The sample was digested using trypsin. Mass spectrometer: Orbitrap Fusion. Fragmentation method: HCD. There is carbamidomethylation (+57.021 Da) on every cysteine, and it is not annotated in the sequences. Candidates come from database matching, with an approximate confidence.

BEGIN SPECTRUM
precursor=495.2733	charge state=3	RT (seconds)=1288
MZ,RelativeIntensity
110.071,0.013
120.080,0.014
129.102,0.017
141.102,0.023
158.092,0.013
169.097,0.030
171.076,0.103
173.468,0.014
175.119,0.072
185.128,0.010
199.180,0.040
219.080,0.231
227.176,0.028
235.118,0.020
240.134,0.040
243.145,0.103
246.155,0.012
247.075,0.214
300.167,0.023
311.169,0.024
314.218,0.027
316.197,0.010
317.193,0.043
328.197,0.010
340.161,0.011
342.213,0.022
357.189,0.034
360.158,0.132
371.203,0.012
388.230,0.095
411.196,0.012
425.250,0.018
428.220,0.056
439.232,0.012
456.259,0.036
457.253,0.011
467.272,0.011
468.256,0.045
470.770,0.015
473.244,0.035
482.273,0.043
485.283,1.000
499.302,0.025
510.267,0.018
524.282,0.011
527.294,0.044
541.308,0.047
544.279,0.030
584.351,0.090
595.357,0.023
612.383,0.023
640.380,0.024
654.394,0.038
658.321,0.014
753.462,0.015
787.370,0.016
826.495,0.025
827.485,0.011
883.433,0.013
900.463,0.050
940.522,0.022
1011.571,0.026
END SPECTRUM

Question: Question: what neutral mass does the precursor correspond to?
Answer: Neutral mass: 1482.798 Da; formula: (m/z − 1.00728) × 3.

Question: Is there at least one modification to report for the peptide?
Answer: Yep: a diglycine remnant of ubiquitin on K7.

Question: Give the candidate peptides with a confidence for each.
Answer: DMLLANK(gg)VPAAAR 99%

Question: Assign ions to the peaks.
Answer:
int. PA-CO: 141.102
y1-NH3+: 158.092
int. PA: 169.097
y1+: 175.119
int. LA: 185.128
int. LL-CO: 199.180
a2+: 219.080
int. LL: 227.176
int. PAA: 240.134
y5++: 243.145
y2+: 246.155
b2+: 247.075
y3-NH3+: 300.167
int. PAAA: 311.169
int. K(gg)V-CO: 314.218
y3+: 317.193
int. K(gg)V: 342.213
int. NK(gg): 357.189
b3+: 360.158
y4-NH3+: 371.203
y4+: 388.230
int. NK(gg)V: 456.259
y5-NH3+: 468.256
y8++: 470.770
b4+: 473.244
y5+: 485.283
int. ANK(gg)V: 527.294
int. LANK(gg): 541.308
b5+: 544.279
y6+: 584.351
b6+: 658.321
y7+: 826.495
b7-NH3+: 883.433
b7+: 900.463
y9+: 1011.571

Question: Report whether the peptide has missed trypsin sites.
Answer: Missed sites: 0.

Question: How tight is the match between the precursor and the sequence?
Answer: The theoretical value, m/z 495.2732, yields a relative error of +0.3 ppm.

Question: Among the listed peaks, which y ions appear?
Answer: y1, y2, y3, y4, y5, y6, y7, y8 and y9.

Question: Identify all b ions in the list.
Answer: b2, b3, b4, b5, b6 and b7.